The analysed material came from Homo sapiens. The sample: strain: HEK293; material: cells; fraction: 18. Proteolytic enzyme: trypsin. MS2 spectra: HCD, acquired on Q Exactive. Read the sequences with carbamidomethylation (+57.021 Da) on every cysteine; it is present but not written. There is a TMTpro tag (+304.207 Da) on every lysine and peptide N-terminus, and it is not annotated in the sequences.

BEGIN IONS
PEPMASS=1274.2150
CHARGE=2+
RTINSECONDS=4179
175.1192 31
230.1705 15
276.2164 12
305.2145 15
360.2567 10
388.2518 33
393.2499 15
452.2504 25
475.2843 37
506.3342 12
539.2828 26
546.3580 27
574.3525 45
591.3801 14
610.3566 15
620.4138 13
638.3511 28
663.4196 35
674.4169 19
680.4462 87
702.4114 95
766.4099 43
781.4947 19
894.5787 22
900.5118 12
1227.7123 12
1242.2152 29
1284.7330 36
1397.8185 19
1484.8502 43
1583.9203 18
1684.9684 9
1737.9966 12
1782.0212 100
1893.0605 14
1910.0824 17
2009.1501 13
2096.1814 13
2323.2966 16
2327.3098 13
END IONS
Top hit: M(+15.99)SVQPTVSLGGFEITPPVVLR (prob. 99%)
PTMs: oxidation on M1 | Molecular formula: C109[13C]7H192N26[15N]2O33S | Precursor error: +2.0 ppm | Bond coverage: 14 of 20 | Protein match: Nucleophosmin (NPM1, P06748) | Location: 81-101 | Species: Homo sapiens | Neutral mass: 2546.415 Da
Marked peaks: 175.1192 is y1, 305.2145 is tag ion, 393.2499 is int(PPVV), 452.2504 is b1, 475.2843 is b2-CH4SO, 506.3342 is int(PPVVL), 539.2828 is b2, 574.3525 is b3-CH4SO, 610.3566 is a3, 638.3511 is b3, 663.4196 is y6-NH3, 680.4462 is y6, 702.4114 is b4-CH4SO, 766.4099 is b4, 781.4947 is y7, 894.5787 is y8, 900.5118 is b6-CH4SO, 1227.7123 is y11, 1242.2152 is parent-CH4SO++, 1284.7330 is y12, 1397.8185 is y13, 1484.8502 is y14, 1583.9203 is y15, 1684.9684 is y16, 1782.0212 is y17, 1893.0605 is y18-NH3, 1910.0824 is y18, 2009.1501 is y19, 2096.1814 is y20